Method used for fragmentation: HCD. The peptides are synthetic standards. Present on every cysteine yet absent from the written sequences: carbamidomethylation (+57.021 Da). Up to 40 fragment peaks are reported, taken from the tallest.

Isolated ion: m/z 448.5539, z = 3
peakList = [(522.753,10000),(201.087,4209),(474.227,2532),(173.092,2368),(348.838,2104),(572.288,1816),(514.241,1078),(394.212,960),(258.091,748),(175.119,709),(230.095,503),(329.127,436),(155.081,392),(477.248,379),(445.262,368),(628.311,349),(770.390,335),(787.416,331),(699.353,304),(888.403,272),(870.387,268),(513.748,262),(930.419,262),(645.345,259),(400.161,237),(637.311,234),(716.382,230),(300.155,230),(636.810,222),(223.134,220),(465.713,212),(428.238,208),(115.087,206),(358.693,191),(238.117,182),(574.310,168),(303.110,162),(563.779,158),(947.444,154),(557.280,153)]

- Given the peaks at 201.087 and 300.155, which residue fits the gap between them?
  They sit 99.068 apart, and that matches valine (V) (residue mass 99.068).

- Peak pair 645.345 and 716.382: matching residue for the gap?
  Observed 71.037, residue mass 71.037, matched to alanine (A).

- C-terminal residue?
  It is arginine (R).

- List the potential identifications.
  AEVPCAAAEGGRR
ID confidence: 99%
Runners-up: -

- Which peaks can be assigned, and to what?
  522.753 y10++
201.087 b2
474.227 y9++
173.092 a2
348.838 y10+++
572.288 y11++
514.241 y10-NH3++
394.212 y8++
258.091 int(PC)
175.119 y1
230.095 int(PC-CO)
329.127 int(PCA)
445.262 y4
628.311 y6-NH3
770.390 y8-NH3
787.416 y8
699.353 y7-NH3
513.748 y10-H2O++
930.419 y9-NH3
645.345 y6
637.311 y12++ isotope
716.382 y7
300.155 b3
636.810 y12++
223.134 y4++
465.713 y9-NH3++
428.238 y4-NH3
358.693 y7++
574.310 y5
303.110 int(CAA)
563.779 y11-NH3++
947.444 y9
557.280 y5-NH3